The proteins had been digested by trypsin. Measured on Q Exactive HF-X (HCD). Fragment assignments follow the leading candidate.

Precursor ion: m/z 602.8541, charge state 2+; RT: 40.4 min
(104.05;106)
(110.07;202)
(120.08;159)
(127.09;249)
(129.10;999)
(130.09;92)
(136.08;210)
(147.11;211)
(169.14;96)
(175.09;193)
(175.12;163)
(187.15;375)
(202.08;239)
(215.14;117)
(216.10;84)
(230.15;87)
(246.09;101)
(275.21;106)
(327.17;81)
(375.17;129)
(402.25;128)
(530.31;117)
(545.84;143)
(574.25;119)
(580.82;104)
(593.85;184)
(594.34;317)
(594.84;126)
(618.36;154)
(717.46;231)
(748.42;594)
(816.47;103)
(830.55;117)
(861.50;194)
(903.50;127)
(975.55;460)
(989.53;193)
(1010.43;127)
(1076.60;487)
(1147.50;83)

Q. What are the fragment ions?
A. imm(F) 120.08; y1 175.12; b2 230.15; b3-NH3 327.17; y4 402.25; y5 530.31; precursor-H2O²⁺ 593.85; precursor-NH3²⁺ 594.34; y7 748.42; y8 861.50; y9 975.55; y10 1076.60

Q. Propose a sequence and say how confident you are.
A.
- KTNLFAQGLGR - 0.99

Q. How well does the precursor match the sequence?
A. Using the theoretical m/z of 602.8435, one obtains an error of +17.6 ppm.

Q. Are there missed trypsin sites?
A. 1, namely after K1.

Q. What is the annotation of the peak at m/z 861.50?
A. m/z 861.50 is identified as y8, representing the last 8 residues (LFAQGLGR), charge 1+.